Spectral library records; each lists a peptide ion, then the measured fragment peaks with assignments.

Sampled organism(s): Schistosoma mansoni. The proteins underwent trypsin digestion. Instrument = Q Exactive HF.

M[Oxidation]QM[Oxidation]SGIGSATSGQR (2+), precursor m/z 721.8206
(99.753 0.056)
(100.268 0.037)
(109.363 0.036)
(112.610 0.052)
(119.081 0.113)
(129.102 0.054)
(163.462 0.043)
(165.069 0.069)
(175.119 0.072) <y1>
(193.916 0.051)
(199.076 0.075)
(199.087 0.081)
(212.103 0.052) <b2-CH4SO>
(251.783 0.043)
(262.085 0.070)
(270.045 0.049)
(276.101 0.108) <b2>
(288.283 0.055)
(295.142 0.052)
(312.143 0.047)
(357.697 0.060)
(359.136 0.091) <b3-CH4SO>
(402.881 0.070)
(403.039 0.104)
(403.077 0.081)
(403.109 0.069)
(403.135 0.085)
(504.207 0.061)
(530.600 0.081)
(548.277 0.102) <y5>
(574.347 0.069)
(577.606 0.081)
(616.025 0.064)
(706.345 0.339) <y7>
(763.369 1.000) <y8>
(849.392 0.082)
(876.457 0.152) <y9>
(925.682 0.088)
(933.472 0.254) <y10>
(995.335 0.094)
(1020.506 0.722) <y11>
(1050.791 0.091)
(1081.439 0.096)
(1103.546 0.172) <y12-CH4SO>
(1124.352 0.088)
(1388.202 0.109)
Chance of being right: 99%

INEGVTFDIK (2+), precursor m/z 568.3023
(79.852 0.015)
(80.702 0.032)
(80.705 0.046)
(84.045 0.023) <Imm-E-H2O>
(84.081 0.110) <Imm-K-NH3>
(86.097 1.000) <Imm-L/I>
(87.056 0.020) <Imm-N>
(99.744 0.016)
(99.748 0.016)
(101.071 0.019)
(110.071 0.031)
(112.603 0.016)
(120.081 0.060) <Imm-F>
(129.102 0.182) <y1-H2O>
(130.086 0.067) <y1-NH3>
(131.118 0.024)
(136.075 0.079)
(141.102 0.018)
(143.118 0.017)
(147.112 0.133) <y1>
(155.118 0.016)
(169.133 0.015)
(175.119 0.068)
(183.112 0.095) <int VT-H2O>
(197.929 0.016)
(197.940 0.108)
(199.071 0.016)
(199.180 0.050)
(201.123 0.031) <int VT>
(211.107 0.066) <b2-NH3>
(216.097 0.018) <int NE-CO>
(228.134 0.081) <b2>
(244.092 0.033) <int NE>
(246.127 0.029)
(249.122 0.019) <int TF>
(260.196 0.139) <y2>
(301.114 0.026) <int NEG>
(303.365 0.015)
(313.187 0.037)
(315.177 0.021)
(351.167 0.024)
(364.149 0.113) <int TFD>
(375.224 0.066) <y3>
(394.832 0.017)
(397.171 0.033) <b4-NH3>
(402.781 0.028)
(426.285 0.016)
(522.291 0.061) <y4>
(537.631 0.019)
(547.503 0.020)
(586.290 0.022)
(623.338 0.168) <y5>
(652.355 0.019)
(665.404 0.017)
(670.865 0.019)
(679.943 0.021)
(722.406 0.038) <y6>
(754.342 0.023)
(779.430 0.234) <y7>
(787.464 0.021)
(869.447 0.095)
(908.472 0.134) <y8>
(1022.514 0.063) <y9>
(1154.670 0.022)
Chance of being right: 99%

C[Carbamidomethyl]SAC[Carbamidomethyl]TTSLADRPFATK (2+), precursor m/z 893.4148
(127.655 0.026)
(129.066 0.036)
(129.102 0.118) <y1-H2O>
(130.086 0.026) <y1-NH3>
(133.043 0.160) <a1>
(133.599 0.023)
(134.969 0.027)
(147.113 0.075) <y1>
(157.061 0.063)
(166.004 0.026)
(170.574 0.032)
(175.053 0.035)
(175.119 0.029)
(176.917 0.025)
(188.091 0.028)
(202.064 0.026)
(220.075 0.115) <a2>
(230.059 0.142) <b2-H2O>
(243.779 0.031)
(248.069 0.236) <b2>
(248.160 0.121) <y2>
(276.167 0.039)
(291.113 0.034) <a3>
(301.096 0.371) <b3-H2O>
(309.688 0.032)
(310.306 0.039)
(316.165 0.033) <int PFA>
(319.107 0.422) <b3>
(319.197 0.054) <y3>
(336.134 0.077)
(359.736 0.033)
(369.288 0.036)
(388.127 0.058)
(393.753 0.046)
(400.920 0.072)
(400.949 0.081)
(451.143 0.058) <a4>
(461.129 0.040) <b4-H2O>
(479.138 0.048) <b4>
(563.320 0.095) <y5>
(605.400 0.041)
(699.709 0.072)
(719.419 0.501) <y6>
(817.422 0.052) <y7-NH3>
(834.446 0.176) <y7>
(888.459 0.057) <y8-NH3>
(902.852 0.055)
(905.484 0.727) <y8>
(1018.570 0.358) <y9>
(1105.595 0.879) <y10>
(1154.356 0.065)
(1206.646 0.788) <y11>
(1262.697 0.074)
(1307.691 1.000) <y12>
(1467.720 0.607) <y13>
(1471.786 0.083)
(1510.679 0.088)
(1538.766 0.076) <y14>
(1539.751 0.239)
(1603.756 0.440)
Chance of being right: 99%

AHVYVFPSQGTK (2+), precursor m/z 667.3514
(99.747 0.060)
(101.071 0.279) <Imm-Q>
(110.071 0.106) <Imm-H>
(112.606 0.077)
(128.121 0.071)
(129.102 0.165) <y1-H2O>
(130.086 0.084) <y1-NH3>
(131.118 0.214)
(136.075 0.137) <Imm-Y>
(136.087 0.051)
(143.478 0.043)
(147.002 0.050)
(147.112 0.171) <y1>
(155.081 0.043)
(166.061 0.079)
(167.055 0.109)
(172.107 0.209)
(175.118 0.049)
(181.108 0.115) <a2>
(184.108 0.083)
(192.077 0.142)
(199.395 0.059)
(199.407 0.187)
(200.103 0.154)
(200.185 0.054)
(201.086 0.049)
(204.134 0.051)
(209.103 1.000) <b2>
(209.139 0.068)
(212.102 0.057)
(215.139 0.093)
(225.123 0.068)
(239.095 0.074)
(242.149 0.223)
(243.134 0.063)
(258.109 0.051)
(285.009 0.229)
(303.387 0.062)
(305.181 0.171) <y3>
(308.171 0.405) <b3>
(325.189 0.048)
(355.069 0.064)
(359.028 0.971)
(371.194 0.060)
(429.089 0.082)
(453.080 0.052)
(505.262 0.194)
(617.326 0.640) <y6>
(635.292 0.063)
(653.585 0.086)
(721.337 0.224)
(748.364 0.097)
(764.393 0.250) <y7>
(788.468 0.076)
(850.374 0.140)
(861.444 0.074)
(863.458 0.077) <y8>
(880.414 0.084)
(963.458 0.226)
(998.487 0.096)
(1026.526 0.263) <y9>
(1092.505 0.375)
(1120.538 0.080)
(1125.589 0.229) <y10>
Chance of being right: 90%